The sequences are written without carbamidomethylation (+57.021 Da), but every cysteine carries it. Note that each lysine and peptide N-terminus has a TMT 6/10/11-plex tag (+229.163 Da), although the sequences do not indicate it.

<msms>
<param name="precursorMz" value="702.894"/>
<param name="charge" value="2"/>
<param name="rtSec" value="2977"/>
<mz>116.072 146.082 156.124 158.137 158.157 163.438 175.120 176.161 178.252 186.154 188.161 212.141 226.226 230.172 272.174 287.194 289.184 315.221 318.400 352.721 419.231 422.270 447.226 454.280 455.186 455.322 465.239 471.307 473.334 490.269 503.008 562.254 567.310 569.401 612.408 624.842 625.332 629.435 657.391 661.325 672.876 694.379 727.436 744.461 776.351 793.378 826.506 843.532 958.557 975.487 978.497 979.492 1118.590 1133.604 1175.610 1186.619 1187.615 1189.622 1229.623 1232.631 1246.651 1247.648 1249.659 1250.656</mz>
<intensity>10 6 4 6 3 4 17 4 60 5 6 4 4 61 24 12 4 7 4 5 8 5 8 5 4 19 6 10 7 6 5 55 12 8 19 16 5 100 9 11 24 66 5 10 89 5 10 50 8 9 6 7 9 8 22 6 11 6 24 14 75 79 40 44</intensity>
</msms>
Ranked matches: {"GCDVDKPR": "99%"}
Mods: only the fixed ones; Chemical formula: C53[13C]8H103N15[15N]2O18S; Monoisotopic mass: 1403.7597 Da; Matched intensity: 51%; Bond coverage: 7 of 7; Protein: Glutamine--fructose-6-phosphate aminotransferase [isomerizing] (glmS, B8FX13); Residues: 591-598; Protein's organism: Desulfitobacterium hafniense
Fragment annotation: 175.12 is y1 | 272.17 is y2 | 629.44 is y3 | 744.46 is y4 | 843.53 is y5 | 422.27 is y5^2 | 958.56 is y6 | 1118.59 is y7 | 287.19 is b1 | 447.23 is b2 | 562.25 is b3 | 661.33 is b4 | 776.35 is b5 | 1133.60 is b6 | 567.31 is b6^2 | 612.41 is y3-NH3 | 727.44 is y4-NH3 | 826.51 is y5-NH3 | 419.23 is a2 | 694.38 is prec-NH3^2 | 455.32 is int KP | 230.17 is whole tag

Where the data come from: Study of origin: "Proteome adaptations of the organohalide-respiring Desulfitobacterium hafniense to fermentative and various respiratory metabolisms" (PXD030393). Source organism: Desulfitobacterium hafniense DCB-2. Conditions of this sample: strain: DCB-2; material: cells; extract: OFF-Gel peptide fraction; fraction: 06. Enzymatic digestion was performed using trypsin. Recorded with HCD fragmentation (instrument: Orbitrap Fusion Lumos).